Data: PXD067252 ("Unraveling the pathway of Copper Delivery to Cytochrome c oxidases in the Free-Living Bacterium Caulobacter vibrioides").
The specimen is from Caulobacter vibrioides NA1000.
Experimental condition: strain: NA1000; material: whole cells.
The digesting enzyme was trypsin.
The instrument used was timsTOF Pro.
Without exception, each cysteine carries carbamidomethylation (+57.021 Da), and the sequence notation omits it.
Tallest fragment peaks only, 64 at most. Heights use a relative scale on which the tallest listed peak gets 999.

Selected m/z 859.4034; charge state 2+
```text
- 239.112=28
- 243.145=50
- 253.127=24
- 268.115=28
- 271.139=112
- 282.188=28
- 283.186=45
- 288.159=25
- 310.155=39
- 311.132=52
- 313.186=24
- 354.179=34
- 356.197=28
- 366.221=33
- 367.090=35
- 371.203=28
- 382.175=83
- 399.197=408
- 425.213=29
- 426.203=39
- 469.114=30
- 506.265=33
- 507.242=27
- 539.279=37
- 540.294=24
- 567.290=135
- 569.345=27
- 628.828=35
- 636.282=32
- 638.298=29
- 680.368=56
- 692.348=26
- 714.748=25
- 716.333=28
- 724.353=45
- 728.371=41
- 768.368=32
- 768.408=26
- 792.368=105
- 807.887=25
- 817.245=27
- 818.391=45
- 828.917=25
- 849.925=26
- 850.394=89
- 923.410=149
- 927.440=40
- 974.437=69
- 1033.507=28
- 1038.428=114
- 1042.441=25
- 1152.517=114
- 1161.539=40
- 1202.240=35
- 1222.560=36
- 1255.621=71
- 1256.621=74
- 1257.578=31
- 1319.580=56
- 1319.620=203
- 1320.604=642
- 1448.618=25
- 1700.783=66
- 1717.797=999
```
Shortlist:
1) AGAAQPAIDMGVEM(ox)NAR, very strong
PTMs: oxidation on M14
Chemical formula: C69H116N22O25S2
Precursor error: -0.1 ppm
Explained intensity: 58%
Bonds covered: 9 of 16
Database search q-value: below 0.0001
Species: Caulobacter vibrioides
Measured neutral mass: 1716.792 Da
Peak assignments: 1717.80 -> precursor, 399.20 -> b5, 1319.62 -> y12, 923.41 -> y8, 567.29 -> b7, 1038.43 -> y9, 271.14 -> b4, 792.37 -> y7, 850.39 -> precursor-H2O^2+, 382.18 -> b5-NH3, 1256.62 -> y12-CH4SO iso1, 1255.62 -> y12-CH4SO, 974.44 -> y9-CH4SO, 680.37 -> b8, 243.15 -> a4, 728.37 -> y7-CH4SO, 1222.56 -> y11, 636.28 -> y5, 371.20 -> a5, 507.24 -> y4, 253.13 -> b4-H2O